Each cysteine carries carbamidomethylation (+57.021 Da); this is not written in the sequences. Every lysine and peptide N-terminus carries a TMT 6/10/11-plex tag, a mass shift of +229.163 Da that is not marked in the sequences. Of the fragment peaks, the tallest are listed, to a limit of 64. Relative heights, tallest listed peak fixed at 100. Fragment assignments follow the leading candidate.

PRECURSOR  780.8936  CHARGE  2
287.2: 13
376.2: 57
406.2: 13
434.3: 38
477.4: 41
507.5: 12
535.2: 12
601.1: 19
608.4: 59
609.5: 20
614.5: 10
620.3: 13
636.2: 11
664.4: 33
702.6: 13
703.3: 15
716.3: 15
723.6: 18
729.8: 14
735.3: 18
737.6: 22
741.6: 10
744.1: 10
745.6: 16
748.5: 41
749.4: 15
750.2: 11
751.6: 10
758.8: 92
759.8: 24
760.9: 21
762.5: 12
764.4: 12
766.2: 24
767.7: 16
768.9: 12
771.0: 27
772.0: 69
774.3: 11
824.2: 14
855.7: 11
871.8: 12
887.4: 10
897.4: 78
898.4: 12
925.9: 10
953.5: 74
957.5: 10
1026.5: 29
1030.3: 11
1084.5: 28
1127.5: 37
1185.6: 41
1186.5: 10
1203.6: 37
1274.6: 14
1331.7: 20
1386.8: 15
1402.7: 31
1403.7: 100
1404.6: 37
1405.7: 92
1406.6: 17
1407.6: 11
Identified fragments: 376.2 (y1 +K), 477.4 (y2 +T), 608.4 (y3 +M), 897.4 (y5 +CE), 1026.5 (y6 +E), 1127.5 (y7 +T), 1274.6 (y8 +F), 287.2 (b1 +G), 434.3 (b2 +F), 664.4 (b4 +TE), 953.5 (b6 +CE), 1084.5 (b7 +M), 1185.6 (b8 +T), 406.2 (a2), 507.5 (a3), 772.0 (precursor-H2O++), 609.5 (y3 13C), 898.4 (y5 13C), 1186.5 (b8 13C)
Candidate: GFTECEMTK
Estimated probability: 0.99
Formula: C61[13C]8H111N13[15N]2O21S2; Calculated monoisotopic mass: 1559.7729 Da; Precursor error: -0.2 ppm; Matched intensity: 41%; Bond coverage: 7 of 8; Source protein: Anillin (ANLN, Q9NQW6); Stretches of unproven order: C5-E6

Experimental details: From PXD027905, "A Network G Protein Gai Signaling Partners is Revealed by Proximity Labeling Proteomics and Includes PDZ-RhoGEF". The sample material stems from Homo sapiens. The peptides come from proteins digested with trypsin. These are CID spectra acquired on Orbitrap Fusion. Low-resolution MS/MS; allow 0.5 m/z on fragment masses.